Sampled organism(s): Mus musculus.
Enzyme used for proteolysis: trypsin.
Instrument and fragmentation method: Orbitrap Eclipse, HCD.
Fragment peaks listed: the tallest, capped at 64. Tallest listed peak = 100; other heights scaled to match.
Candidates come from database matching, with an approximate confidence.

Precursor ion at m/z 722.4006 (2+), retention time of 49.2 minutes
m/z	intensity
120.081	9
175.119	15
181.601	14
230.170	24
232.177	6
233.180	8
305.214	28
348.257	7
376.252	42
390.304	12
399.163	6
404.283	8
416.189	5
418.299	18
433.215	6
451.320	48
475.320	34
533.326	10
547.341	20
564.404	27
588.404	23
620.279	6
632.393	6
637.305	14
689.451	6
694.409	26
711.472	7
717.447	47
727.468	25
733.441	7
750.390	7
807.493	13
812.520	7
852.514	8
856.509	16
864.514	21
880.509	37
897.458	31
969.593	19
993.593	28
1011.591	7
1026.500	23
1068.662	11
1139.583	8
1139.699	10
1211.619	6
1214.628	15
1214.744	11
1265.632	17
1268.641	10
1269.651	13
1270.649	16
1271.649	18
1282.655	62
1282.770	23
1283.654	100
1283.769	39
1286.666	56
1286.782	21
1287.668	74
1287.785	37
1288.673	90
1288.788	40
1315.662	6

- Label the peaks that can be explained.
  175.119 → y1
433.215 → y4
637.305 → y6
750.390 → y7
897.458 → y8
1026.500 → y9
418.299 → b1
547.341 → b2
694.409 → b3
807.493 → b4
864.514 → b5
1011.591 → b6
416.189 → y4-NH3
620.279 → y6-NH3
390.304 → a1
120.081 → imm(F)
305.214 → cleaved tag

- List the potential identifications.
  1. (tmtpro)-LEFIGFSGNR - 0.99

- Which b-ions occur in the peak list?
  b1, b2, b3, b4, b5 and b6.

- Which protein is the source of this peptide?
  Tetratricopeptide repeat protein 39B (Ttc39b, Q8BYY4), residues 258 to 267.

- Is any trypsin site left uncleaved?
  No.